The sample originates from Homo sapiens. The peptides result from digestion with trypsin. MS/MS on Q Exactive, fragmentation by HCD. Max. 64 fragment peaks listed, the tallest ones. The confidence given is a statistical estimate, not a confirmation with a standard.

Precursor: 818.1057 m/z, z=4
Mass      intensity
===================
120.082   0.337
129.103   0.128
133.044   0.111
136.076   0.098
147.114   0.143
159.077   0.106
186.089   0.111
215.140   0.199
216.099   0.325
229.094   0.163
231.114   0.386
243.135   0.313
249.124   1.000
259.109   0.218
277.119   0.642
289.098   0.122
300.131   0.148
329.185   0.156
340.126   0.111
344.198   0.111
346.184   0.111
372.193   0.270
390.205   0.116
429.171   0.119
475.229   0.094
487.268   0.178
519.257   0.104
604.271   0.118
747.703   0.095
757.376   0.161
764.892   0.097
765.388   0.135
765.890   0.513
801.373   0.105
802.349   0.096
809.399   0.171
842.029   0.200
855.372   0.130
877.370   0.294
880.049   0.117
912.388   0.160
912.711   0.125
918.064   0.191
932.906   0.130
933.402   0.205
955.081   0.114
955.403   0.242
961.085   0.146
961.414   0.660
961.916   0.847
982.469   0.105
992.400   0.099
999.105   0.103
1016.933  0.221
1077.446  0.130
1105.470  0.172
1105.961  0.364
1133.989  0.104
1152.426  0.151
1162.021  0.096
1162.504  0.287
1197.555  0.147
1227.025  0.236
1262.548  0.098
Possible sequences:
- EFLENNAELC[Carbamidomethyl]QPDHIH[Carbamidomethyl]IC[Carbamidomethyl]DGSEEENGR | very weak
- EFLENNAELC[Carbamidomethyl]QPDH[Carbamidomethyl]IHIC[Carbamidomethyl]DGSEEENGR | very weak
Same sequence; the site is what is uncertain.
Observed mass: 3268.394 Da
Ions assigned under the best match: 249.12 a2 | 961.92 y16²⁺ M+1 | 961.41 y16²⁺ | 277.12 b2 | 120.08 immonium F | 877.37 y8 | 372.19 b3-H2O | 1016.93 y17-NH3²⁺ | 259.11 b2-H2O | 1105.47 y18²⁺ | 1152.43 y10 | 300.13 int NNA | 855.37 y14²⁺ | 604.27 y5 | 390.21 b3 | 133.04 immonium C(cam) | 346.18 y3 | 992.40 y9 | 475.23 y4